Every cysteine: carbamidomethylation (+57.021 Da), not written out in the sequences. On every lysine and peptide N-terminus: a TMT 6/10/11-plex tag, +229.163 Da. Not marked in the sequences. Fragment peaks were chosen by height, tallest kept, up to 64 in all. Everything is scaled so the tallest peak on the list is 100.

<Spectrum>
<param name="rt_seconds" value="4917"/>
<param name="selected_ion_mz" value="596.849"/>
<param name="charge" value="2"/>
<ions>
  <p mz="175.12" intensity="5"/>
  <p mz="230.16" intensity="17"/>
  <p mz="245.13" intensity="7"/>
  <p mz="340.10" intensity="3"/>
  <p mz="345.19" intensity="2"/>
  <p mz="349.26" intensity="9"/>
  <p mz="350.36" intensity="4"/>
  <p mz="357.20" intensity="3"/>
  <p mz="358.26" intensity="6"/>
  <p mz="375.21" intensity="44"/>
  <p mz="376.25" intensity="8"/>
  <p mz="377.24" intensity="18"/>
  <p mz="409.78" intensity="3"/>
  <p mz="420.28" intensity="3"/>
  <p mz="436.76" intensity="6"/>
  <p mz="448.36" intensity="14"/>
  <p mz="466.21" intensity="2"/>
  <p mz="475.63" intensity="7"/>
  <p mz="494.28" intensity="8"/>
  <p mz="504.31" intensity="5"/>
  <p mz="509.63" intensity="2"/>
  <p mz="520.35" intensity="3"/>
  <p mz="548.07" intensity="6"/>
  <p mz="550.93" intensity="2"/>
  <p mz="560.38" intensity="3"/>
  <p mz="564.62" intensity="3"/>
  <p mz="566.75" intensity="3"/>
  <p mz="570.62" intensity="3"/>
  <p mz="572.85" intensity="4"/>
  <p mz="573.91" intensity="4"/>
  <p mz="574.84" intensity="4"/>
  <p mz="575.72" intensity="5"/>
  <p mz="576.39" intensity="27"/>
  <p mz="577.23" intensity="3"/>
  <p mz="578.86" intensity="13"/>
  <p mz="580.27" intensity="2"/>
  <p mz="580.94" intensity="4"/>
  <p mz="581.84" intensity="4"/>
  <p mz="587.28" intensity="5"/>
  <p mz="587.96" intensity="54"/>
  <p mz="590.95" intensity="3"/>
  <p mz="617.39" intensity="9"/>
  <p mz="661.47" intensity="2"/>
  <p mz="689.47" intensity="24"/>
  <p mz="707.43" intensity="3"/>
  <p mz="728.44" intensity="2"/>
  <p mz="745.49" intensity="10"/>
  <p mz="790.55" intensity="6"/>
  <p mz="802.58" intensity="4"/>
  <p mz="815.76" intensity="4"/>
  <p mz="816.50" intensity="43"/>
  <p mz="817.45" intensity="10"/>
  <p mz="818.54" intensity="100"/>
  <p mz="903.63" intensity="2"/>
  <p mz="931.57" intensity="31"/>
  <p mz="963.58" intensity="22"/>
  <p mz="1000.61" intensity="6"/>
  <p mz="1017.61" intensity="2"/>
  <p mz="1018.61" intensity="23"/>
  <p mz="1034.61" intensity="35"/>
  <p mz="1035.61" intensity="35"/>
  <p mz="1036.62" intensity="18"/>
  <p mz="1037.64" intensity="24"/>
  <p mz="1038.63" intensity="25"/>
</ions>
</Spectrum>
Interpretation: FAQLELSR
Match probability: 0.99
Modified residues: only the fixed ones; Backbone bonds with an ion: 7 of 7; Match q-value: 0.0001; Taxon: Homo sapiens; Precursor neutral mass: 1191.683 Da; Stretches of unproven order: none
Fragment matches: 175.12: y1, 375.21: y3, 504.31: y4, 617.39: y5, 745.49: y6, 816.50: y7, 377.24: b1, 448.36: b2, 576.39: b3, 689.47: b4, 818.54: b5, 931.57: b6, 1018.61: b7, 245.13: y2-NH3, 357.20: y3-H2O, 358.26: y3-NH3, 728.44: y6-NH3, 1000.61: b7-H2O, 349.26: a1, 420.28: a2, 661.47: a4, 790.55: a5, 903.63: a6, 587.96: precursor-H2O^2, 376.25: y3 isotope, 577.23: b3 isotope, 817.45: y7 isotope

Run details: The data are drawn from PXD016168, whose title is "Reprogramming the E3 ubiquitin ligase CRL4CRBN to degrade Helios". The sample comes from Homo sapiens. Sample details: run type: fraction series; strain: Jurkat; material: cells; health: T-cell acute lymphoblastic leukemia cell line; time: 4 hours; tmt channels: vehicle (DMSO) x3, ALV1 1 µM, ALV2 1 µM; fraction: 11. The digest was prepared with trypsin. The measurements used Orbitrap Fusion Lumos as the mass spectrometer and CID for fragmentation. The fragment scans are low resolution (about ±0.5 m/z).